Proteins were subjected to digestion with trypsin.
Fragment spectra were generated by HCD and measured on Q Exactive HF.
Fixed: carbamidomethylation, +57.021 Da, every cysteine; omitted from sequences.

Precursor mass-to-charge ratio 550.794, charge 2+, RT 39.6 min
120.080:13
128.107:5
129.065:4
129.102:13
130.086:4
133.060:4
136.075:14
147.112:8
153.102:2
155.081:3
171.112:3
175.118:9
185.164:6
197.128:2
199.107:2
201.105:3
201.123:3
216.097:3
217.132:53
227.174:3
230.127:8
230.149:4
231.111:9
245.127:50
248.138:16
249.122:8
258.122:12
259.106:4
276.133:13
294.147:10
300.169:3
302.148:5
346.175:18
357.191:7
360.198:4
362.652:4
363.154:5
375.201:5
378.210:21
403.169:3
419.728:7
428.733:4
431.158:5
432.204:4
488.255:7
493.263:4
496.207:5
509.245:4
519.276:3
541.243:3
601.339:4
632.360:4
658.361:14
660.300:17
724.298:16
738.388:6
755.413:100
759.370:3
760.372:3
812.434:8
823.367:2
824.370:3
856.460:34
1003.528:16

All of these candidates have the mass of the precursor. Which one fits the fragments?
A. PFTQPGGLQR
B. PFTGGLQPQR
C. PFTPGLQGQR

The answer is PFTPGLQGQR, option C. Number of matched b and y ions: 8 for A, 8 for B and 12 for C.

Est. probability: 99%
Peak labels: 120.08 imm(F); 155.08 int(PG); 171.11 int(GL); 175.12 y1; 199.11 int(TP); 217.13 a2; 231.11 int(FT-H2O); 245.13 b2; 249.12 int(FT); 346.18 b3; 360.20 y3; 378.21 y7++; 419.73 y8-H2O++; 428.73 y8++; 488.26 y4; 493.26 y9-H2O++; 601.34 y5; 658.36 y6; 738.39 y7-NH3; 755.41 y7; 856.46 y8; 1003.53 y9